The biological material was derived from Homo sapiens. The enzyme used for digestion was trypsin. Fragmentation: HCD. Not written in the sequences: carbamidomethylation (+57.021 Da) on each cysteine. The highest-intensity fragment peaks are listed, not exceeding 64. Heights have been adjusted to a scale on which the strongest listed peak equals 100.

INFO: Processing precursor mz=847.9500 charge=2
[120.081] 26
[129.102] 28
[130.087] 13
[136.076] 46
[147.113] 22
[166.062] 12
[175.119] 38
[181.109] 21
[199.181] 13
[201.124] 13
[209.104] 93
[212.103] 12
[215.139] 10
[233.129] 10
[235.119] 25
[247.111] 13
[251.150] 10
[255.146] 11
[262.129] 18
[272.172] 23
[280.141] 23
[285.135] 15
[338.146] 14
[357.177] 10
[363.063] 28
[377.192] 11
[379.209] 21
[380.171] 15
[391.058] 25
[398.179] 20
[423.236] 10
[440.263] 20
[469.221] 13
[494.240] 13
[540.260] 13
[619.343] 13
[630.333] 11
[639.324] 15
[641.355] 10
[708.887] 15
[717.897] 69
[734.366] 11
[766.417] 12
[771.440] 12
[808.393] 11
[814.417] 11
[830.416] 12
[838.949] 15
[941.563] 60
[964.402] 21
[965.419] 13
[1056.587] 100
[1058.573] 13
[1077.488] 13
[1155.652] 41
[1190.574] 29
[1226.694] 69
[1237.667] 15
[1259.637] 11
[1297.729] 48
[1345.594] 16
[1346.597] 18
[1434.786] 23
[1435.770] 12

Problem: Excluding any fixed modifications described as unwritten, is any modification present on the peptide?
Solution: Yes. Modification list: deamidation on N7.

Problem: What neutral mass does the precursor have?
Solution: 1693.885 Da, from (m/z − 1.00728) × 2.

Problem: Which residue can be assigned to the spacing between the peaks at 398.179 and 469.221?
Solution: The difference is 71.042, which corresponds to alanine (A), residue mass 71.037.

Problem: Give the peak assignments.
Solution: y1 +R = 175.119 | y2 +P = 272.172 | y4 +PA = 440.263 | y9 = 941.563 | y10 +N[+0.9840] = 1056.587 | y11 +V = 1155.652 | y12 +A = 1226.694 | y13 +A = 1297.729 | y14 +H = 1434.786 | y14^2 = 717.897 | y15^2 +P = 766.417 | b3 +YPH = 398.179 | b4 +A = 469.221 | b5 +A = 540.260 | b6 +V = 639.324 | y2-NH3 = 255.146 | y4-NH3 = 423.236 | b3-H2O = 380.171 | a2 = 233.129 | p-H2O^2 = 838.949 | internal HA-CO = 181.109 | internal HA = 209.104 | internal PH = 235.119 | internal HAA = 280.141 | internal AAVN[+0.9840] = 357.177 | internal PHAA = 377.192 | internal HAAV = 379.209 | immonium F = 120.081 | immonium Y = 136.076

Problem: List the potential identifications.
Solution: YPHAAVN[+0.9840]GLFLAPAPR
Confidence: firm
Runners-up: nothing close

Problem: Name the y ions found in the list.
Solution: y1, y2, y4, y9, y10, y11, y12, y13, y14 and y15.

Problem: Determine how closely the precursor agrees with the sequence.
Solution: The theoretical m/z is 847.9543, which gives an error of -5.1 ppm.